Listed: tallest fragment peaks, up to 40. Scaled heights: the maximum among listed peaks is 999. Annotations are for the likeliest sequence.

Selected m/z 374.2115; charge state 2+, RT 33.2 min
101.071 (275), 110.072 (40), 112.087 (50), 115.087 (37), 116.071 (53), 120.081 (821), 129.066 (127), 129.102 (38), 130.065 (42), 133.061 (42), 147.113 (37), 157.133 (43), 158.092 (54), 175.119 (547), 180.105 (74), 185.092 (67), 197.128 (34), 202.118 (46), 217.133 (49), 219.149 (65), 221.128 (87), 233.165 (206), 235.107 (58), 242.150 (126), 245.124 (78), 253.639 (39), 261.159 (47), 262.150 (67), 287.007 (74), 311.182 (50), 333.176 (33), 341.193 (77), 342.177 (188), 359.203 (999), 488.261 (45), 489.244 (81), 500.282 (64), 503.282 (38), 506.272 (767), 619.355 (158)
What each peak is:
mz,ion
175.119,y1+
262.150,y2+
359.203,y3+
506.272,y4+
253.639,y4++
619.355,y5+
129.066,b2+
242.150,b3+
158.092,y1-NH3+
245.124,y2-NH3+
341.193,y3-H2O+
342.177,y3-NH3+
488.261,y4-H2O+
489.244,y4-NH3+
101.071,a2+
185.092,internal-PS
233.165,internal-IF-CO
261.159,internal-IF
112.087,imm(R-NH3)
120.081,imm(F)
Putative peptide: GAIFPSR
Certainty: very strong
Calculated monoisotopic mass: 746.4075 Da; Precursor error: +1.2 ppm; Share of listed intensity explained: 83%; Bonds covered: 5 of 6; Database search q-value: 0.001; Protein's organism: Synechococcus sp.; Observed mass: 746.408 Da; Order taken from the database: G1-A2

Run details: Sample source (organism): Synechococcus elongatus PCC 7942 = FACHB-805. Protease used: trypsin. Spectra were acquired on Q Exactive.